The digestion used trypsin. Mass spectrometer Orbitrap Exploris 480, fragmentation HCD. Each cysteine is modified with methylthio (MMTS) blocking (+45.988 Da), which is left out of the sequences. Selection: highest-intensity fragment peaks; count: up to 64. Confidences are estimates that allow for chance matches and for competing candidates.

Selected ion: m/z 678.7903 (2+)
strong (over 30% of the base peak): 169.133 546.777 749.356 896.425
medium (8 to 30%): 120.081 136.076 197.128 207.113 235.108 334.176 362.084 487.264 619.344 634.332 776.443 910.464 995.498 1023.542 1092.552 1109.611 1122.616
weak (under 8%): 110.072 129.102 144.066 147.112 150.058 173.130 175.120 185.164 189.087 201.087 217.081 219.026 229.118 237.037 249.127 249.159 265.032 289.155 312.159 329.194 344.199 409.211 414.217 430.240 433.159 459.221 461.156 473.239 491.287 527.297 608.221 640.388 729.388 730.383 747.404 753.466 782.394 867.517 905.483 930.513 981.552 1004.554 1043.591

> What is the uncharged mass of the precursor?
1355.566 Da, i.e. (m/z − 1.00728) × 2.

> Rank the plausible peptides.
  CDPVFDFGTGPR (confidence 0.99)

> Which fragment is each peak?
imm F = 120.081, PV-CO internal = 169.133, y1 = 175.120, PV internal = 197.128, a2 = 237.037, b2 = 265.032, y3 = 329.194, PVF internal = 344.199, b3 = 362.084, y4 = 430.240, a4 = 433.159, b4 = 461.156, y5 = 487.264, y10++ = 546.777, b5 = 608.221, y6 = 634.332, y7 = 749.356, y8 = 896.425, y9 = 995.498, y10 = 1092.552

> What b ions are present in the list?
b2, b3, b4 and b5.

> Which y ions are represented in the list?
y1, y3, y4, y5, y6, y7, y8, y9 and y10.

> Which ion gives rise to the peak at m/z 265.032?
m/z 265.032 is assigned as b2, that is, the first 2 residues (CD), charge 1+.